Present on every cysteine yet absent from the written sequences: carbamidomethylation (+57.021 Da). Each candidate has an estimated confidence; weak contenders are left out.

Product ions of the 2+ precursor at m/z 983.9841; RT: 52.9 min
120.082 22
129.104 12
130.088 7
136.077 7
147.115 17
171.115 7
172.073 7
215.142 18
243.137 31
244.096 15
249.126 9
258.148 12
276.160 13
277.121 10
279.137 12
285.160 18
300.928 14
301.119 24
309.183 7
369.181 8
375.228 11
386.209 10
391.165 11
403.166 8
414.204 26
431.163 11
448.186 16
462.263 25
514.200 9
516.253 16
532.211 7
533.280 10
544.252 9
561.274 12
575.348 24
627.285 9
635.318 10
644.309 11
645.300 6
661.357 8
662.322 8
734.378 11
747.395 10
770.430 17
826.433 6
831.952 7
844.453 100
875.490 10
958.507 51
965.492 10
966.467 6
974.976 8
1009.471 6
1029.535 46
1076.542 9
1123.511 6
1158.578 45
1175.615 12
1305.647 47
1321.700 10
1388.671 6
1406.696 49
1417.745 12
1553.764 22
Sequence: IGNEFTFEANPGDLSVEK
Match probability: 0.90
Alternative assignments: LGNEFTFEANPGDLSVEK (0.05)
These differ only by I and L, which have the same mass.
Modified residues: none
Chemical formula: C87H131N21O31
Monoisotopic mass: 1965.9320 Da
Error: +11.0 ppm
Explained intensity: 67%
Bond coverage: 15 of 17
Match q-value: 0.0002
Precursor neutral mass: 1965.954 Da
Order not fixed by the main ion series: I1-G2, G12-D13
Peaks accounted for (top candidate): immonium F 120.082, y1-H2O 129.104, y1-NH3 130.088, y1 147.115, b2 171.115, internal GN 172.073, internal NE 244.096, internal FT 249.126, y2-H2O 258.148, y2 276.160, internal EF 277.121, b3 285.160, internal GNE 301.119, y3 375.228, a4 386.209, internal NEF 391.165, b4 414.204, internal GNEF 448.186, y4 462.263, a5 533.280, b5-NH3 544.252, b5 561.274, y5 575.348, b6-H2O 644.309, b6-NH3 645.300, b6 662.322, y7 747.395, y8-H2O 826.433, y8 844.453, prec-H2O^2 974.976, b9 1009.471, y10 1029.535, b10 1123.511, y11 1158.578, y12 1305.647, y13 1406.696, y14 1553.764

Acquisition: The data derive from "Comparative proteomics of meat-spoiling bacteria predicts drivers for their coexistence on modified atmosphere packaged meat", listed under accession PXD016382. The sample: material: bacterial cells; medium: meat simulation medium; time: exponential growth phase. The proteins underwent trypsin digestion. Acquired on Q Exactive HF-X with HCD.